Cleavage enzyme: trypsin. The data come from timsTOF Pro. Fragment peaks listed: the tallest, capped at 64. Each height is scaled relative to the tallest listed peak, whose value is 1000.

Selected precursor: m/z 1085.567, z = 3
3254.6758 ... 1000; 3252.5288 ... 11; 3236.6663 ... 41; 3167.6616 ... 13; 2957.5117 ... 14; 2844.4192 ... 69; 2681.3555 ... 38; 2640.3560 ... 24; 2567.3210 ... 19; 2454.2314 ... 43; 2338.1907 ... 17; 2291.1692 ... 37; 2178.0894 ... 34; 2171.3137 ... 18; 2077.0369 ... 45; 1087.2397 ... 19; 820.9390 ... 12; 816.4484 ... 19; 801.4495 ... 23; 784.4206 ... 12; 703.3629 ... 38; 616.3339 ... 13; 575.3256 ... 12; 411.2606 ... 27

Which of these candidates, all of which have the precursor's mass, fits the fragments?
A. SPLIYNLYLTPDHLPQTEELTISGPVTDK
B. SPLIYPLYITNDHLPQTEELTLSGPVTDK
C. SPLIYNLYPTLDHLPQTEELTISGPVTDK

SPLIYNLYLTPDHLPQTEELTISGPVTDK, labeled A.

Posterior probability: 99%
Explained peaks: y6 at 616.33, y7 at 703.36, y8 at 816.45, y19 at 2077.04, y20 at 2178.09, y21 at 2291.17, y22 at 2454.23, y23 at 2567.32, y24 at 2681.36, y25 at 2844.42, y26 at 2957.51, y28 at 3167.66, b4 at 411.26, b7 at 801.45, b14^2+ at 820.94, b20 at 2338.19, b7-NH3 at 784.42, prec at 3254.68